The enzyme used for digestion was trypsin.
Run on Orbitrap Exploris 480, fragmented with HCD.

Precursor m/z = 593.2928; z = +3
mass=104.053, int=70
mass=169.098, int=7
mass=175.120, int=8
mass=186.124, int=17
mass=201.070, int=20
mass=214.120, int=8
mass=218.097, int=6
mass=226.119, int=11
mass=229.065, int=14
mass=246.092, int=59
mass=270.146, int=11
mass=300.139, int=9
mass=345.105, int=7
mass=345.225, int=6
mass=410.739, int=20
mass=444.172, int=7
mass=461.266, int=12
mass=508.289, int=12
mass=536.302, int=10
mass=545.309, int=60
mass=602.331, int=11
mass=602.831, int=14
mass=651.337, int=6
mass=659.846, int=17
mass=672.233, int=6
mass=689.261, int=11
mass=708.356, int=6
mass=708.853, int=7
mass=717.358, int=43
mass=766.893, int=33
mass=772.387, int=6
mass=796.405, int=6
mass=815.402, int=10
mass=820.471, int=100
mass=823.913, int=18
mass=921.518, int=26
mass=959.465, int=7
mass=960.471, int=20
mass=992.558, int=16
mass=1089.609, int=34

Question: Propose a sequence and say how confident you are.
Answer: {"MNVDDNPATPSKYGIR": 0.99}

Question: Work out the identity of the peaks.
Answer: 820.47 (y7), 104.05 (imm(M)), 545.31 (y10++), 246.09 (b2), 717.36 (y13++), 1089.61 (y10), 766.89 (y14++), 921.52 (y8), 410.74 (y7++), 823.91 (y15++), 186.12 (internal NV-CO), 659.85 (y12++), 992.56 (y9), 229.07 (b2-NH3), 602.83 (y11++ 13C), 508.29 (y4), 461.27 (y8++), 602.33 (y11++), 270.15 (internal PAT), 689.26 (b6), 536.30 (y10-H2O++), 815.40 (y15-NH3++), 214.12 (internal NV), 175.12 (y1), 444.17 (internal NVDD), 169.10 (internal PA), 708.85 (y13-H2O++ 13C), 345.11 (internal DDN), 651.34 (y12-NH3++), 672.23 (b6-NH3), 218.10 (a2), 345.23 (y3), 708.36 (y13-H2O++)